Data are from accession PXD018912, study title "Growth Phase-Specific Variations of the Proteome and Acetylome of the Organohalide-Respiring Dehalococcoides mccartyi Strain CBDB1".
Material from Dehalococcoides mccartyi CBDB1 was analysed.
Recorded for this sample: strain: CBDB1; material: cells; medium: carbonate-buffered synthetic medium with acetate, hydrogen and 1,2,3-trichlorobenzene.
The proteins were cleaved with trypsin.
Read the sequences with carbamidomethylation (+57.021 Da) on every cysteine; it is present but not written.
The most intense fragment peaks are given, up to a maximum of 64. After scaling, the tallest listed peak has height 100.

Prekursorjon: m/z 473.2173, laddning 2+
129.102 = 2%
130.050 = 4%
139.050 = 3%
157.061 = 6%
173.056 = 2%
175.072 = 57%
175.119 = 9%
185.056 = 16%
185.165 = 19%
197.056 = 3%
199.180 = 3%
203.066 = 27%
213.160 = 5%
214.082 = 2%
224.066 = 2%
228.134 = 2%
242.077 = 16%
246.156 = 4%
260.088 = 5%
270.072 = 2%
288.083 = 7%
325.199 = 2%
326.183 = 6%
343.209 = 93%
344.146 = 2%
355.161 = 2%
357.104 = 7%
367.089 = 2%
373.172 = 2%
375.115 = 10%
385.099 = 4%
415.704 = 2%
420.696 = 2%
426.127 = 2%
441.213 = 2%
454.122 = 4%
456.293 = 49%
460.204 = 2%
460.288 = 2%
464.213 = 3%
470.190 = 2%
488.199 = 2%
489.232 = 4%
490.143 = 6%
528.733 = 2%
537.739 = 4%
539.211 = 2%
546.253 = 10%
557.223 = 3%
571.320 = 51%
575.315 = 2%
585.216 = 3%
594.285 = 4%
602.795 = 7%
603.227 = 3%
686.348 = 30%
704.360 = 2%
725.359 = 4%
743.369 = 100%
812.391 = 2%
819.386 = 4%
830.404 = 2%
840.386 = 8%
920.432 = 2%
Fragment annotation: internal-GD at 173.056 | a2 at 175.072 | y1 at 175.119 | b2-H2O at 185.056 | b2 at 203.066 | b3-H2O at 242.077 | y2 at 246.156 | b3 at 260.088 | internal-GDD at 288.083 | y3-H2O at 325.199 | y3-NH3 at 326.183 | y3 at 343.209 | internal-DDL at 344.146 | b4-H2O at 357.104 | b4 at 375.115 | y8 2+ at 415.704 | y4 at 456.293 | prec-H2O 2+ at 464.213 | b5 at 490.143 | y5 at 571.320 | b6-H2O at 585.216 | b6 at 603.227 | y6 at 686.348 | y7-H2O at 725.359 | y7 at 743.369 | y8-H2O at 812.391 | y8 at 830.404
Best hit: DSGDDLPAR [firm]
Molecular formula: C37H60N12O17
Explained intensity: 80%
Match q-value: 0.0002
Source protein: DNA-directed RNA polymerase subunit beta (rpoB, Q3ZX01)
Position in protein: 865-873
Species: Dehalococcoides mccartyi
Neutral mass: 944.420 Da
Order not fixed by the main ion series: none
Probably co-isolated: VIINGTDEDKNAK (3+), giving b2 at 213.160 | y4 at 460.288 | y5 at 575.315 | y6 at 704.360 | y7 at 819.386 | y8 at 920.432